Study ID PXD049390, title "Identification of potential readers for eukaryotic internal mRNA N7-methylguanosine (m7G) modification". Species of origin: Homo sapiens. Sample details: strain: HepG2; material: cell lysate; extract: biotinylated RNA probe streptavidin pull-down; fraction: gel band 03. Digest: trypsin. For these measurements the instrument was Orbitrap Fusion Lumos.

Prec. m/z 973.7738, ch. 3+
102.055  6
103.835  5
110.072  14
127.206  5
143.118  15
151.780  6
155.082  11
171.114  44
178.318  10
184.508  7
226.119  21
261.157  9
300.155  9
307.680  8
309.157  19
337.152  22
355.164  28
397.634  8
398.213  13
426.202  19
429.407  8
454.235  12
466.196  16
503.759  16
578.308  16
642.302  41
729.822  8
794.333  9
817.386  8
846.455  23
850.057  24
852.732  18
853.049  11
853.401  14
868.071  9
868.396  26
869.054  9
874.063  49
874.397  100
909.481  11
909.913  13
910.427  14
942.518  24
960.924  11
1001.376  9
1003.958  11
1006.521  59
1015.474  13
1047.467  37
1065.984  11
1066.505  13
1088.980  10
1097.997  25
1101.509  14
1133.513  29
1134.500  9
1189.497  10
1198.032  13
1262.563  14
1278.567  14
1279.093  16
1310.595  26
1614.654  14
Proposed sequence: VAEPGAEATSSTGEESGSEHPPAVPM(ox)HNK
How sure: 90%
Mods: oxidation on M26 | Elemental formula: C120H187N35O48S | Mass error: +0.2 ppm | Bonds covered: 13 of 28 | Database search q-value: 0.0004 | Species: Homo sapiens
Fragment assignments:
ion	m/z
immonium E	102.055
immonium H	110.072
a2	143.118
b2	171.114
int. PGA	226.119
y2	261.157
b3	300.155
int. AEPG	355.164
y3	398.213
int. PGAEA	426.202
b5	454.235
y9++	503.759
y5-CH4SO	578.308
y5	642.302
y26+++	874.063
y26+++ isotope	874.397
y17++	909.913
y9-CH4SO	942.518
y19++	1003.958
y9	1006.521
y20-CH4SO++	1015.474
y20++	1047.467
y21-H2O++	1088.980
y21++	1097.997
b12	1101.509
y22++	1133.513
y23-NH3++	1189.497
y23++	1198.032
y26++	1310.595